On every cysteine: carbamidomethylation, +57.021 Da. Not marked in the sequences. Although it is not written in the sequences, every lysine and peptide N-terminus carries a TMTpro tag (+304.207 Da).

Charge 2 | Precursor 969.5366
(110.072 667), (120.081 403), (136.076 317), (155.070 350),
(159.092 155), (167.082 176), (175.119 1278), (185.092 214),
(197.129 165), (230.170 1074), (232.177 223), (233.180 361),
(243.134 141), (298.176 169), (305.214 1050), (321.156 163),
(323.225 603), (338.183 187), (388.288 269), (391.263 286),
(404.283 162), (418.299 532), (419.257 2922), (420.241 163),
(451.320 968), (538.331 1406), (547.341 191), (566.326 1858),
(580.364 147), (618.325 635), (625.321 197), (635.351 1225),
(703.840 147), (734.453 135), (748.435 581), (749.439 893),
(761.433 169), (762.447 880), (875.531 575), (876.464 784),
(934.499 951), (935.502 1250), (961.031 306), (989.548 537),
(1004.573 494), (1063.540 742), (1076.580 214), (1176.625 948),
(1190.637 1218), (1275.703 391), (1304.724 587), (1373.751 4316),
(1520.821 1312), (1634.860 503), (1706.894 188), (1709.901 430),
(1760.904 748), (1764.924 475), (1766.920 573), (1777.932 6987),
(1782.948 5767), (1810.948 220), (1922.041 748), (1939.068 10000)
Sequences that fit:
* NFPVLEGEIPSLYR: 0.99
Molecular formula: C84[13C]7H141N19[15N]2O25
Mass error: +0.2 ppm
Intensity explained: 31%
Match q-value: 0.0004
Protein: methylcrotonoyl-CoA carboxylase (LOC103048172, A0A9F2R1N0)
Protein positions: 45-58
Species: Python bivittatus
Order taken from the database: G7-E8, P10-L12
Peak annotations: 120.081 [immonium F], 136.076 [immonium Y], 175.119 [y1+], 298.176 [internal IPS], 305.214 [intact tag], 321.156 [y2-NH3+], 338.183 [y2+], 391.263 [a1+], 419.257 [b1+], 538.331 [a2+], 566.326 [b2+], 618.325 [y5-NH3+], 625.321 [internal PVLEGE], 635.351 [y5+], 734.453 [a4+], 748.435 [y6+], 762.447 [b4+], 875.531 [b5+], 934.499 [y8+], 961.031 [p-NH3++], 1004.573 [b6+], 1063.540 [y9+], 1176.625 [y10+], 1190.637 [b8+], 1275.703 [y11+]

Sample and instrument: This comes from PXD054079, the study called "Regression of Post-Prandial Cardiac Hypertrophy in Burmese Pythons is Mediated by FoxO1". Sample organism: Python bivittatus. Experimental condition: material: heart ventricle tissue; mixed: pooled feeding timepoints (TMT multiplex). The proteins had been digested by trypsin. Instrument | Q Exactive HF-X. Where isotope peaks gave a fragment's charge, it was converted to its singly charged m/z.